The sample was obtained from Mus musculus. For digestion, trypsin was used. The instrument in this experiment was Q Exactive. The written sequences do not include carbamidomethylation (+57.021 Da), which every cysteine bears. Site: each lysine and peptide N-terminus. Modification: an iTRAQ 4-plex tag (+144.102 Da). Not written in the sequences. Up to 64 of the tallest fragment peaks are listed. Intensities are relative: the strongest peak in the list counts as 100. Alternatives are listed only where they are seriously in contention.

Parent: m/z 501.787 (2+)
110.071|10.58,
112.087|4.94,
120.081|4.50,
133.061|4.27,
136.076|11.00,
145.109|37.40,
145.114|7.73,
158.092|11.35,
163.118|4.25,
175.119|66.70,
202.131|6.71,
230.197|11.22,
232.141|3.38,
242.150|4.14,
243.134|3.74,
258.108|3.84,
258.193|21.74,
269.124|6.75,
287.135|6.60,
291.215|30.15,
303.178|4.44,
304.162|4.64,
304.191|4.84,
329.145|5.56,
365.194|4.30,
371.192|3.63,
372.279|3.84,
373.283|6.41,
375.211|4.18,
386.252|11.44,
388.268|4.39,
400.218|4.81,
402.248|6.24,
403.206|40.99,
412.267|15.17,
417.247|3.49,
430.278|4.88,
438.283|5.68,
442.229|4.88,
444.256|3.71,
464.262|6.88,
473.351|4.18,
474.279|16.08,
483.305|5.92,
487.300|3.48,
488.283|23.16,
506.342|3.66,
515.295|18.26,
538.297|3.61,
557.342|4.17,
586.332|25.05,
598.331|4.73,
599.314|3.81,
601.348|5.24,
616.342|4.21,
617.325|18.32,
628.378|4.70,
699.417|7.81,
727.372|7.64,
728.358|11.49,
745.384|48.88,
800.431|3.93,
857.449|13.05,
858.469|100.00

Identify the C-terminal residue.
R (arginine).

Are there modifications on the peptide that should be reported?
Modifications to report: none.

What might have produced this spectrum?
1. LQEALER: almost certain

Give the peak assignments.
immonium R-NH3 (112.087) | intact tag (145.109) | y1-NH3 (158.092) | y1 (175.119) | a1 (230.197) | internal LE (243.134) | internal QE (258.108) | b1 (258.193) | y2-NH3 (287.135) | y2 (304.162) | internal QEA (329.145) | b2 (386.252) | y3-NH3 (400.218) | y3 (417.247) | internal QEAL (442.229) | a3 (487.300) | y4 (488.283) | b3 (515.295) | b4 (586.332) | y5-H2O (599.314) | y5 (617.325) | b5 (699.417) | y6-H2O (727.372) | y6-NH3 (728.358) | y6 (745.384)

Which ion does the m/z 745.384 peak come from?
At m/z 745.384: y6, corresponding to the last 6 residues (QEALER), charge 1+.

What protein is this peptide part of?
Caldesmon 1 (Cald1, E9QA15), residues 111 to 117.

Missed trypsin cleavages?
No, none.

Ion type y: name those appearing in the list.
y1, y2, y3, y4, y5 and y6.